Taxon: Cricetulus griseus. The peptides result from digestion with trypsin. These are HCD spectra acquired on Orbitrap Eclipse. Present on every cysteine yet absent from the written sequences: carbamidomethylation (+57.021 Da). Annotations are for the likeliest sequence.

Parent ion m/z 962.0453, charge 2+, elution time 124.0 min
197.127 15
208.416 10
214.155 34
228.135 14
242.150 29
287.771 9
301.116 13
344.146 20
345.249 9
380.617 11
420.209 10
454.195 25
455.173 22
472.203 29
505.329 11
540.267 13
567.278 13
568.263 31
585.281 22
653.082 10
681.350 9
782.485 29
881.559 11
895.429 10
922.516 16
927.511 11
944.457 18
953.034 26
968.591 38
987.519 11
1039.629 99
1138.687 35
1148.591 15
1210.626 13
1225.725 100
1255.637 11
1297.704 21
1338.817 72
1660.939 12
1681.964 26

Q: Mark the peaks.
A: y7+ = 782.485, y8+ +V = 881.559, y9+ +S = 968.591, y10+ +A = 1039.629, y11+ +V = 1138.687, y12+ +S = 1225.725, y13+ +L = 1338.817, y16+ +DDI = 1681.964, b2+ +QI = 242.150, b4+ +DD = 472.203, b5+ +I = 585.281, b12+ = 1297.704, y2-H2O+ = 228.135, b4-H2O+ = 454.195, b4-NH3+ = 455.173, b5-H2O+ = 567.278, b5-NH3+ = 568.263, b6-NH3+ = 681.350, b16-NH3+ = 1660.939, a2+ = 214.155, p-H2O++ = 953.034, internal IDD = 344.146

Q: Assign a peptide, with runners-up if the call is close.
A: QIDDILSVASVRPAVLQV
How sure: near certain, 99%
Other contenders: nothing close